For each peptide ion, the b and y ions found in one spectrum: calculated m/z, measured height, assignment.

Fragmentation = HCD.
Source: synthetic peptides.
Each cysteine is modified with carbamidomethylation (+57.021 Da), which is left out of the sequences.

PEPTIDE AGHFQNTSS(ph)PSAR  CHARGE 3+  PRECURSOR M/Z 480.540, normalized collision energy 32
(430.241, 100%) <y4+>
(655.295, 39%) <b6+>
(333.188, 37%) <y3+>
(266.125, 35%) <b3+>
(541.252, 33%) <b5+>
(215.624, 30%) <y4++>
(175.119, 26%) <y1+>
(413.193, 25%) <b4+>
(378.675, 11%) <b7++>
(597.239, 11%) <y5+>
(684.271, 11%) <y6+>
(328.151, 9%) <b6++>
(246.156, 8%) <y2+>
(756.342, 8%) <b7+>
(422.191, 4%) <b8++>
(129.066, 3%) <b2+>

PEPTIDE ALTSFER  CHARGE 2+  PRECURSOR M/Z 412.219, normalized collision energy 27
(639.310, 100%) <y5+>
(538.262, 26%) <y4+>
(185.128, 19%) <b2+>
(451.230, 12%) <y3+>
(175.119, 7%) <y1+>
(304.162, 3%) <y2+>
(752.394, 3%) <y6+>
(286.176, 2%) <b3+>
(320.158, 2%) <y5++>

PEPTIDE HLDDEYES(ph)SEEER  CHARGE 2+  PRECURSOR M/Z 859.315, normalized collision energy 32
(251.150, 100%) <b2+>
(481.204, 27%) <b4+>
(175.119, 21%) <y1+>
(304.162, 21%) <y2+>
(649.279, 20%) <y5+>
(366.177, 19%) <b3+>
(610.247, 18%) <b5+>
(433.204, 13%) <y3+>
(773.310, 13%) <b6+>
(1467.479, 9%) <y11+>
(562.247, 7%) <y4+>
(902.353, 7%) <b7+>

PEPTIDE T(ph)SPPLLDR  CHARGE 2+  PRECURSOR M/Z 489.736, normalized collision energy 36
(613.367, 100%) <y5+>
(355.713, 26%) <y6++>
(175.119, 19%) <y1+>
(710.420, 15%) <y6+>
(307.187, 13%) <y5++>
(797.452, 8%) <y7+>
(516.314, 6%) <y4+>
(403.230, 5%) <y3+>
(290.146, 2%) <y2+>

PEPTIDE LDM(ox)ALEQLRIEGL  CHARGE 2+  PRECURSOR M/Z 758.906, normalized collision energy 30
(957.536, 100%) <y8+>
(1070.620, 51%) <y9+>
(587.351, 47%) <y5+>
(447.191, 46%) <b4+>
(828.494, 42%) <y7+>
(1141.658, 39%) <y10+>
(376.154, 36%) <b3+>
(700.435, 25%) <y6+>
(229.118, 18%) <b2+>
(543.784, 16%) <b9++>
(560.275, 15%) <b5+>
(1086.561, 14%) <b9+>
(189.123, 11%) <y2+>
(1199.645, 9%) <b10+>
(132.102, 8%) <y1+>
(817.376, 8%) <b7+>
(693.358, 6%) <b12++>

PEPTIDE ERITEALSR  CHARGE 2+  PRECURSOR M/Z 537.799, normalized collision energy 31
(473.277, 100%) <y8++>
(446.272, 30%) <y4+>
(175.119, 29%) <y1+>
(789.446, 28%) <y7+>
(676.362, 27%) <y6+>
(629.325, 16%) <b5+>
(813.446, 15%) <b7+>
(700.362, 14%) <b6+>
(286.151, 13%) <b2+>
(575.315, 13%) <y5+>
(900.479, 10%) <b8+>
(262.151, 6%) <y2+>
(375.235, 5%) <y3+>
(500.283, 3%) <b4+>
(350.685, 2%) <b6++>
(399.235, 2%) <b3+>
(450.743, 1%) <b8++>

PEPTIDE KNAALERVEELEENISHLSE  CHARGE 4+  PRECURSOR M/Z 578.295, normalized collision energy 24
(627.346, 100%) <b6+>
(691.867, 94%) <b12++>
(572.267, 81%) <y5+>
(570.804, 75%) <b10++>
(813.410, 72%) <b14++>
(721.706, 50%) <b19+++>
(756.389, 50%) <b13++>
(148.060, 45%) <y1+>
(685.352, 22%) <y6+>
(799.394, 22%) <y7+>
(692.695, 19%) <b18+++>
(235.092, 14%) <y2+>
(655.001, 13%) <b17+++>
(506.283, 12%) <b9++>
(461.581, 9%) <b12+++>
(464.722, 9%) <y8++>
(928.437, 9%) <y8+>
(400.201, 8%) <y7++>
(343.179, 7%) <y6++>
(485.235, 6%) <y4+>
(580.304, 5%) <b15+++>
(504.595, 4%) <b13+++>
(542.609, 4%) <b14+++>
(348.177, 2%) <y3+>
(380.872, 2%) <b10+++>
(418.566, 2%) <b11+++>
(441.761, 2%) <b8++>
(764.362, 2%) <y13++>
(913.468, 2%) <b16++>
(385.219, 1%) <b4+>
(529.243, 1%) <y9++>
(609.315, 1%) <b16+++>

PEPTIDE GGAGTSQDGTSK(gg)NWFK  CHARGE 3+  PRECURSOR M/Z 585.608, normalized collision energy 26
(785.368, 100%) <y13++>
(706.334, 64%) <y11++>
(756.857, 35%) <y12++>
(186.087, 23%) <b3+>
(820.887, 20%) <y14++>
(923.473, 14%) <y6+>
(147.113, 13%) <y1+>
(1081.542, 13%) <y8+>
(1196.569, 13%) <y9+>
(115.050, 12%) <b2+>
(594.303, 12%) <y4+>
(462.240, 11%) <y6++>
(294.181, 10%) <y2+>
(243.109, 9%) <b4+>
(541.275, 9%) <y8++>
(662.818, 9%) <y10++>
(480.261, 7%) <y3+>
(836.441, 7%) <y5+>
(344.156, 6%) <b5+>
(598.788, 6%) <y9++>
(1024.521, 4%) <y7+>
(512.764, 3%) <y7++>
(674.274, 2%) <b8+>
(418.724, 1%) <y5++>

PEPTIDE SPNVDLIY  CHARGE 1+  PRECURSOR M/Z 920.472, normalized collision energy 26
(626.314, 100%) <b6+>
(739.398, 86%) <b7+>
(513.230, 45%) <b5+>
(398.203, 33%) <b4+>
(299.135, 12%) <b3+>
(185.092, 5%) <b2+>

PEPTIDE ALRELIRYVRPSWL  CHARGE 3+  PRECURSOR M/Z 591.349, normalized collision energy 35
(658.367, 100%) <y5+>
(426.774, 45%) <b7++>
(716.409, 27%) <y11++>
(329.687, 18%) <y5++>
(557.840, 18%) <b9++>
(583.356, 18%) <b5+>
(635.891, 18%) <b10++>
(651.888, 18%) <y10++>
(757.436, 18%) <y6+>
(920.499, 18%) <y7+>
(185.128, 9%) <b2+>
(595.346, 9%) <y9++>

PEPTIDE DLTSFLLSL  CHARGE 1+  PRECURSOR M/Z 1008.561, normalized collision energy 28
(677.350, 100%) <b6+>
(564.266, 60%) <b5+>
(790.435, 23%) <b7+>
(330.166, 20%) <b3+>
(229.118, 14%) <b2+>
(417.198, 13%) <b4+>
(877.467, 8%) <b8+>
(219.134, 7%) <y2+>
(332.218, 6%) <y3+>
(445.302, 5%) <y4+>
(592.370, 2%) <y5+>

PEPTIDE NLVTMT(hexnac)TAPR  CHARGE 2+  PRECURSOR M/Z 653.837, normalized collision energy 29
(980.472, 100%) <y7+>
(1079.540, 73%) <y8+>
(228.134, 72%) <b2+>
(327.203, 48%) <b3+>
(272.172, 7%) <y2+>
(879.424, 7%) <y6+>
(444.257, 6%) <y4+>

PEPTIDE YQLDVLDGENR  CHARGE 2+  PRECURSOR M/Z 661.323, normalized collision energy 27
(1030.516, 100%) <y9+>
(292.129, 74%) <b2+>
(917.432, 46%) <y8+>
(703.337, 44%) <y6+>
(590.253, 24%) <y5+>
(802.405, 22%) <y7+>
(475.226, 20%) <y4+>
(175.119, 10%) <y1+>
(405.213, 10%) <b3+>
(520.240, 10%) <b4+>
(619.309, 8%) <b5+>
(289.162, 6%) <y2+>
(579.791, 4%) <y10++>
(732.393, 2%) <b6+>
(847.420, 2%) <b7+>
(1158.575, 2%) <y10+>

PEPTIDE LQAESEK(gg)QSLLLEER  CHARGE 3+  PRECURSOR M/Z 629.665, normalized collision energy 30
(659.372, 100%) <y5+>
(859.488, 97%) <y7+>
(546.288, 96%) <y4+>
(242.150, 90%) <b2+>
(987.547, 42%) <y8+>
(433.204, 40%) <y3+>
(823.423, 39%) <y13++>
(772.456, 38%) <y6+>
(304.162, 33%) <y2+>
(723.383, 30%) <y11++>
(175.119, 29%) <y1+>
(313.187, 16%) <b3+>
(615.346, 15%) <y9++>
(792.417, 10%) <b13++>
(900.442, 8%) <b7+>